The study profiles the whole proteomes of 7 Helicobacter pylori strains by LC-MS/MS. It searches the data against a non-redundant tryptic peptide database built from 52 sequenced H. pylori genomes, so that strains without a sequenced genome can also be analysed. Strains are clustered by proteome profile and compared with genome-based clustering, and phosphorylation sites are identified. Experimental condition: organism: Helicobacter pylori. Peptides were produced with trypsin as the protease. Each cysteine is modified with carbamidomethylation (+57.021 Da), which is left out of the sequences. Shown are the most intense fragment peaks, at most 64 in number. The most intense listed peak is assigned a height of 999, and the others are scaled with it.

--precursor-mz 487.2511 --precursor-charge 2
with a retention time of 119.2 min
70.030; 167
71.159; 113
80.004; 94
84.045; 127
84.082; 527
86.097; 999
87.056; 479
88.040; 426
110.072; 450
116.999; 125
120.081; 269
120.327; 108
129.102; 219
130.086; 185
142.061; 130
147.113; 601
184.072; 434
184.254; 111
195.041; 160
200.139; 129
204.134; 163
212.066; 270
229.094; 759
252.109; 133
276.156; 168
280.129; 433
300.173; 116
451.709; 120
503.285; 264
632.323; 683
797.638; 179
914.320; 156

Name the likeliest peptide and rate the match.
NNIENLEK (almost certain, 98%)

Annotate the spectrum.
* 147.113 = y1+
* 276.156 = y2+
* 503.285 = y4+
* 632.323 = y5+
* 229.094 = b2+
* 129.102 = y1-H2O+
* 130.086 = y1-NH3+
* 212.066 = b2-NH3+
* 87.056 = a1+
* 84.045 = imm. E-H2O
* 84.082 = imm. K-NH3
* 86.097 = imm. L/I

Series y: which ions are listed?
y1, y2, y4 and y5.